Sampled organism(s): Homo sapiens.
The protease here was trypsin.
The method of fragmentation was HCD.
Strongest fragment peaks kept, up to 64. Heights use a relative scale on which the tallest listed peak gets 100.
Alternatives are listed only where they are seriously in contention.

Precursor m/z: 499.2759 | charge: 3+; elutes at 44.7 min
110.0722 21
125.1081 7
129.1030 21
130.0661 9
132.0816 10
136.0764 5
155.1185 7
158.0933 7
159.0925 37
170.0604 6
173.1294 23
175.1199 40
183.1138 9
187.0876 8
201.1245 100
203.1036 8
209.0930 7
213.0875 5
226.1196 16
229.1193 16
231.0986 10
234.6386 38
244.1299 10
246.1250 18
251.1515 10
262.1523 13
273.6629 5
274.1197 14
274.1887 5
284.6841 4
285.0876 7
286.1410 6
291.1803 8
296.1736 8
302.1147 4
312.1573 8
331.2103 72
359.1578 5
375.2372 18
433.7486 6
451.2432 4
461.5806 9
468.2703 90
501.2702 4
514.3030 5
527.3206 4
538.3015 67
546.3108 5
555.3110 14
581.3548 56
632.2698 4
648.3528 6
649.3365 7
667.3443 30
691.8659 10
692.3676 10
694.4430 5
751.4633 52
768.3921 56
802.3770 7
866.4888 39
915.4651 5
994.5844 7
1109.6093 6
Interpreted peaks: 175.12 y1 +R; 274.19 y2 +V; 331.21 y3 +G; 468.27 y4 +H; 234.64 y4^2+; 581.35 y5 +L; 291.18 y5^2+; 694.44 y6 +I; 751.46 y7 +G; 866.49 y8 +D; 433.75 y8^2+; 994.58 y9 +K; 1109.61 y10 +N[+0.9840]; 555.31 y10^2+; 648.35 y11^2+ +W; 691.87 y12^2+ +S; 461.58 y12^3+; 201.12 b2 +LS; 802.38 b7; 915.47 b8 +I; 158.09 y1-17; 451.24 y4-17; 183.11 b2-18; 173.13 a2; 244.13 internal-N[+0.9840]K; 246.13 internal-SW-28; 251.15 internal-LH; 274.12 internal-SW; 286.14 internal-DGI; 302.11 internal-WN[+0.9840]; 359.16 internal-N[+0.9840]KD; 110.07 Imm-H; 159.09 Imm-W; 692.37 y12^2+ 13C
Suggested sequence: LSWN[+0.9840]KDGILHGVR - 0.99
PTMs: deamidation on N4 | Formula: C67H106N20O19 | Calculated mass: 1494.7943 Da | Intensity explained: 66% | Backbone bonds with an ion: 12 of 12 | Protein: Tumor necrosis factor ligand superfamily member 8 (TNFSF8, P32971) | Location: 113-125 | Species: Homo sapiens | Precursor neutral mass: 1494.806 Da